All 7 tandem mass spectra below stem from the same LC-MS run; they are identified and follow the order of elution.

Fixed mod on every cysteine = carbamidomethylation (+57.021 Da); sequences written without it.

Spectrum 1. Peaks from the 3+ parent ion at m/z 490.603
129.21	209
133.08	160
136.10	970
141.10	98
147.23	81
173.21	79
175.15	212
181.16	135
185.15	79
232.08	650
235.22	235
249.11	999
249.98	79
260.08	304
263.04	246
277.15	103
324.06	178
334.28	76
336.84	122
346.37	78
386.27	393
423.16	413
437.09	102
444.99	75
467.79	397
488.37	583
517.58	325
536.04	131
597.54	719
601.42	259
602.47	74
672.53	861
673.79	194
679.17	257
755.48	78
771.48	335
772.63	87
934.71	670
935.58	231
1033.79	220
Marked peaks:
136.10	imm(Y)
175.15	y1
249.11	a2
277.15	b2
336.84	y6^2+
386.27	y7^2+
437.09	b3
467.79	y8^2+
488.37	y4
517.58	y9^2+
597.54	y10^2+
601.42	y5
602.47	y5 13C
672.53	y6
679.17	y11^2+
771.48	y7
772.63	y7 13C
934.71	y8
935.58	y8 13C
1033.79	y9
Call: LYCVYVAIGQKR
Est. probability: 99%
Not ruled out: -
Monoisotopic mass: 1468.7861 Da
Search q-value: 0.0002
Protein match: ATP synthase subunit alpha (atpA, A9W2R3)
Protein positions: 199-210
Measured neutral mass: 1468.787 Da

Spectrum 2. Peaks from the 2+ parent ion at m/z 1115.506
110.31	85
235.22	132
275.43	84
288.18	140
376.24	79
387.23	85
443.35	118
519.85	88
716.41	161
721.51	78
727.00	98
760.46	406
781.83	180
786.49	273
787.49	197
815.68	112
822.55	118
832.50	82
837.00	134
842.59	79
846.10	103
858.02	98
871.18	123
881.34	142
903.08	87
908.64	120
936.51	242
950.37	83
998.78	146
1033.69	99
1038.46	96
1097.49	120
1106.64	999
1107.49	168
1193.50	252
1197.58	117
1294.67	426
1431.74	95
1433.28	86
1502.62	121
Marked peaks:
110.31	imm(H)
235.22	b2
288.18	y2
387.23	y3
716.41	y13^2+
760.46	y7
786.49	y15-18^2+
837.00	y16-18^2+
846.10	y16^2+
881.34	y17^2+
936.51	b9
998.78	y19^2+
1033.69	y10
1106.64	precursor-18^2+
1193.50	y11
1197.58	b11
1294.67	y12
1431.74	y13
1502.62	y14
Call: AYFSATSAHTCTGDGNAMVLR
Est. probability: 99%
Not ruled out: -
Monoisotopic mass: 2228.9943 Da
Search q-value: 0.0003
Measured neutral mass: 2228.997 Da

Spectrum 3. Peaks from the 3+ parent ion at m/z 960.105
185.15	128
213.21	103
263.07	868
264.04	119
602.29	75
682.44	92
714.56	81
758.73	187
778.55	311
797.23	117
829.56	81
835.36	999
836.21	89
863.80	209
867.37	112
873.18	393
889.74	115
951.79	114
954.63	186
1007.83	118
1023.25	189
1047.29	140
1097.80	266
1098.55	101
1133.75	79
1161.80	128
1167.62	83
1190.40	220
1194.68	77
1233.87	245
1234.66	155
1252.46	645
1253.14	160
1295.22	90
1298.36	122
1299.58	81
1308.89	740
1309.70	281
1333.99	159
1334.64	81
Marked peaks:
263.07	y2
602.29	b9
682.44	b23^3+
714.56	b18^2+
758.73	b25^3+
778.55	b19^2+
835.36	b27^3+
873.18	b28^3+
1023.25	b23^2+
1167.62	b14-18
1194.68	b26^2+
1252.46	b27^2+
1308.89	b28^2+
Call: SGGGGGGGDRRPSSGGGAKPNYDLDDDIPF
Est. probability: 90%
Not ruled out: -
Monoisotopic mass: 2877.2914 Da
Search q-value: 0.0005
Protein match: Single-stranded DNA-binding protein (Mchl_2518, B7L0Y9)
Protein positions: 160-189
Measured neutral mass: 2877.293 Da

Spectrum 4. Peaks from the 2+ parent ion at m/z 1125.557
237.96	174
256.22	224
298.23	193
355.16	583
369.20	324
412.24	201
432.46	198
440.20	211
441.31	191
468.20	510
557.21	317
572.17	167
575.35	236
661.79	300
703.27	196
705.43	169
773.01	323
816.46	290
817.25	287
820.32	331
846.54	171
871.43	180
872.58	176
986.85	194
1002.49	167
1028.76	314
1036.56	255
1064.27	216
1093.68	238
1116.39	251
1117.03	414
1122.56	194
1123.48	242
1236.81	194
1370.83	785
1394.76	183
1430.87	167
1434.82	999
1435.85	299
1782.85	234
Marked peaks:
298.23	b3
369.20	b4
432.46	y3
440.20	a5
468.20	b5
773.01	y14-18^2+
816.46	b8
820.32	y7
1036.56	y9
1117.03	precursor-18^2+
1123.48	y10
1236.81	y11
1430.87	b14
1434.82	y13
1435.85	y13 13C
1782.85	y16
Call: IPSAVGYQPTLSTDM[Oxidation]GALQER
Est. probability: 90%
Not ruled out: -
Monoisotopic mass: 2249.0998 Da
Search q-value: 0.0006
Protein match: ATP synthase subunit beta (atpD, A0A1S1P256)
Protein positions: 284-304
Measured neutral mass: 2249.099 Da

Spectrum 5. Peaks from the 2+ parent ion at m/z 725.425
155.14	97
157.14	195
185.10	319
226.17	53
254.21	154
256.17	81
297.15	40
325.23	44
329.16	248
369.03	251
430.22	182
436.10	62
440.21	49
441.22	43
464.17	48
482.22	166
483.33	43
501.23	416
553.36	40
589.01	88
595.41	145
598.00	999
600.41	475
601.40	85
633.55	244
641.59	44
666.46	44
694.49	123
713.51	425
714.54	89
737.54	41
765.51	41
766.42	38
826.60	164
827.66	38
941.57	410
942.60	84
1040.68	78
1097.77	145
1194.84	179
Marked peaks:
157.14	a2 or y1-18
185.10	b2
256.17	b3
325.23	a4
329.16	y3
430.22	y4
501.23	y5
589.01	y12-18^2+
598.00	y12^2+
600.41	y6
601.40	y6 13C
633.55	y13^2+
713.51	y7
714.54	y7 13C
737.54	b8
826.60	y8
827.66	y8 13C
941.57	y9
942.60	y9 13C
1040.68	y10
1097.77	y11
1194.84	y12
Call: AIAPGVDILVATPGR
Est. probability: 99%
Not ruled out: -
Monoisotopic mass: 1448.8351 Da
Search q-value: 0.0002
Protein match: DEAD-box ATP-dependent RNA helicase RhpA (Mchl_2794, B7KPP7)
Protein positions: 121-135
Measured neutral mass: 1448.835 Da

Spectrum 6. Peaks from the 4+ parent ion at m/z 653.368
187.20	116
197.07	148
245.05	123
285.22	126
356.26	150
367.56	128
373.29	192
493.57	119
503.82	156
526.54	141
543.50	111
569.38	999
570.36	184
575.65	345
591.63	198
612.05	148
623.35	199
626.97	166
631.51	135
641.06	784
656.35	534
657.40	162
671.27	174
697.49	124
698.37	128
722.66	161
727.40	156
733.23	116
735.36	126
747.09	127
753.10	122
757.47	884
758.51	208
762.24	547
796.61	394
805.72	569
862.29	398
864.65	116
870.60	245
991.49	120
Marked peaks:
187.20	y3^2+
285.22	y5^2+
356.26	y3-17
373.29	y3
569.38	y5
570.36	y5 13C
575.65	b11^2+
641.06	b12^2+
656.35	y6
657.40	y6 13C
697.49	b13^2+
747.09	b21^3+
753.10	b14-18^2+
757.47	y7
758.51	y7 13C
762.24	b14^2+ or y21^3+
796.61	b15-18^2+
805.72	b15^2+
862.29	b16-18^2+
870.60	y8
Call: RLGKPVVVATQMLESMITSPVPTR
Est. probability: 90%
Not ruled out: -
Monoisotopic mass: 2609.4397 Da
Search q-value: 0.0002
Protein match: Pyruvate kinase (pyk, A0A1S1P7P5)
Protein positions: 266-289
Measured neutral mass: 2609.443 Da

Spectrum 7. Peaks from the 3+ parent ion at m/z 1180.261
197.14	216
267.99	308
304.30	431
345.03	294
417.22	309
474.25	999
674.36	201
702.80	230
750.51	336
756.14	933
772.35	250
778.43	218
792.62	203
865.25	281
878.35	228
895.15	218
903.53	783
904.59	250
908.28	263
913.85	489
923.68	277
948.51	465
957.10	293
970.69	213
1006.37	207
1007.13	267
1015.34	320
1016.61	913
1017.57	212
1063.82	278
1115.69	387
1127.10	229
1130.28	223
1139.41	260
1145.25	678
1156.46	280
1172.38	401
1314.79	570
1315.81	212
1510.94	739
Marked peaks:
197.14	b2-18
304.30	y2
417.22	y3
474.25	y4
674.36	y6
750.51	b7
756.14	y14^2+
903.53	y8
904.59	y8 13C
970.69	b18-18^2+
1006.37	b19-18^2+ or b19-17^2+
1015.34	b19^2+
1016.61	y9
1017.57	y9 13C
1063.82	b20^2+
1115.69	y10
1314.79	y12
1315.81	y12 13C
1510.94	y14
Call: LTGEHLVVSNASCTTNCLAPVAQVLNDTVGIER
Est. probability: 90%
Not ruled out: -
Monoisotopic mass: 3537.7556 Da
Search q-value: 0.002
Measured neutral mass: 3537.761 Da

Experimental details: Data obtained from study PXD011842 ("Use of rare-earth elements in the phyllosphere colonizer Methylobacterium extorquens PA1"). Species sampled: Methylorubrum extorquens PA1. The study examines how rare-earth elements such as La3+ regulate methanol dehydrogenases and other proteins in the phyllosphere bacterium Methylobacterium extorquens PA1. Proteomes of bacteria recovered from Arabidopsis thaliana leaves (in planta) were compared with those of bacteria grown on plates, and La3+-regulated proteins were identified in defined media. Sample conditions: strain: PA1; material: bacterial cells. Proteolysis: trypsin. Instrument used: Orbitrap Fusion. Fragmentation used: HCD. Fragment m/z values are accurate only to about 0.5.